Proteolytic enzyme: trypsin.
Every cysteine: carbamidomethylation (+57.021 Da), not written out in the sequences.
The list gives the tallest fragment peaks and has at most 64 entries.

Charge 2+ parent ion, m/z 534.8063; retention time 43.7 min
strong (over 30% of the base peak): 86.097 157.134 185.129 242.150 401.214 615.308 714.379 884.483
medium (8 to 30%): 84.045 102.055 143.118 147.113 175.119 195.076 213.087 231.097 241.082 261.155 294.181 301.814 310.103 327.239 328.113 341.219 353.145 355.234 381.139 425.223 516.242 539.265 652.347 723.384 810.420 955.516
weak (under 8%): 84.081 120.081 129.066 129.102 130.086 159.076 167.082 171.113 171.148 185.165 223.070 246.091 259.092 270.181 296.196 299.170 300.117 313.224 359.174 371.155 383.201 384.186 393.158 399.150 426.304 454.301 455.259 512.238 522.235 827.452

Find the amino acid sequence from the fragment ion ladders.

The neutral mass of the precursor (m/z 534.8063, 2+) is 1067.598 Da.

Start at 19.018 (water plus a proton) and follow the y series from the C-terminus:
y1 175.119: +156.101 = R
y3 401.214: +226.095 = possibly E + P
y4 516.242: +115.028 = D
y5 615.308: +99.066 = V
y6 714.379: +99.071 = V
y8 884.483: +170.104 = possibly A + V, or G + L/I
y9 955.516: +71.033 = A
Last y ion to whole peptide (MH+): 113.09 = L/I

b ladder as read from the N-terminus, with a proton (1.007) as the base:
b2 185.129: +184.122 = possibly A + L/I
b3 242.150: +57.021 = G
b4 355.234: +113.084 = L/I
b5 454.301: +99.067 = V

These steps get as far as LAGLVVD[226.095]R, leaving the gaps open. Read L as L or I.

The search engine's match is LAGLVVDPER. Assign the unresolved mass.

226.095 Da is PE, whose residues add up to 226.095.
Peptide mass: 1067.598 Da (calculated).

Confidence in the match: confident
Identified fragments: {"y1": 175.119, "y3": 401.214, "y4": 516.242, "y5": 615.308, "y6": 714.379, "y8": 884.483, "y9": 955.516, "b2": 185.129, "b3": 242.150, "b4": 355.234, "b5": 454.301, "y3-H2O": 383.201, "y3-NH3": 384.186, "a2": 157.134, "a4": 327.239, "a5": 426.304, "int(AG)": 129.066, "int(GL-CO)": 143.118, "int(GL)": 171.113, "int(DP)": 213.087, "int(GLV)": 270.181, "int(AGLV)": 341.219, "imm. E-H2O": 84.045, "imm. L/I": 86.097, "imm. E": 102.055}
Further peaks fit a co-eluting peptide: EESALNMFK/2 at m/z 534.75, with y1 147.113, b2 259.092, y2 294.181, y3 425.223, y4 539.265, y5 652.347, y6 723.384, y7 810.420